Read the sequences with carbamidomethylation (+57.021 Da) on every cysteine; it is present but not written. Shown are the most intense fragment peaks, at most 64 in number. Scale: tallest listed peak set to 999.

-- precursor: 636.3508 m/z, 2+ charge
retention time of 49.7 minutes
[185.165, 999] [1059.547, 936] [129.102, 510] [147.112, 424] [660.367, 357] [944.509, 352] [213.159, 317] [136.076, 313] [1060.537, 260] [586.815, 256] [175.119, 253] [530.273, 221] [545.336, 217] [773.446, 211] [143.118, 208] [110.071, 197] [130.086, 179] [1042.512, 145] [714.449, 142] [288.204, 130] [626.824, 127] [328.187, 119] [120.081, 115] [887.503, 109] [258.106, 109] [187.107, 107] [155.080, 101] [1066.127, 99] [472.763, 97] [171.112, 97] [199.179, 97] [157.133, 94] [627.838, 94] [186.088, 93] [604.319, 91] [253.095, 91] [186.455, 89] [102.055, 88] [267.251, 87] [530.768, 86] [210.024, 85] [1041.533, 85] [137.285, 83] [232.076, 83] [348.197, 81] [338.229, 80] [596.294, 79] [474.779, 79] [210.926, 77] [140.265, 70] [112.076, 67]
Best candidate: VLDGNIDELRK
Match probability: 99%
Monoisotopic mass: 1270.6881 Da
Bond coverage: 8 of 10
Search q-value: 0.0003
Peak annotations: 147.112 = y1; 545.336 = y4; 660.367 = y5; 773.446 = y6; 887.503 = y7; 944.509 = y8; 472.763 = y8²⁺; 1059.547 = y9; 530.273 = y9²⁺; 586.815 = y10²⁺; 213.159 = b2; 328.187 = b3; 129.102 = y1-H2O; 130.086 = y1-NH3; 1041.533 = y9-H2O; 1042.512 = y9-NH3; 185.165 = a2; 627.838 = p-NH3²⁺; 102.055 = Imm-E

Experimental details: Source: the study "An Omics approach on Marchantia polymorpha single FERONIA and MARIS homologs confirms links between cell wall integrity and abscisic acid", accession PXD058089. The biological source of the sample is Marchantia polymorpha. Sample details: run type: fraction series; material: thallus with rhizoids; pooled conditions: Tak-1, Tak-2, Mpfer-1, Mpmri-1; extract: strong cation exchange fractionation; fraction: SCX fraction 7. Digestion: trypsin. Note that the data were acquired on Q Exactive Plus with HCD fragmentation.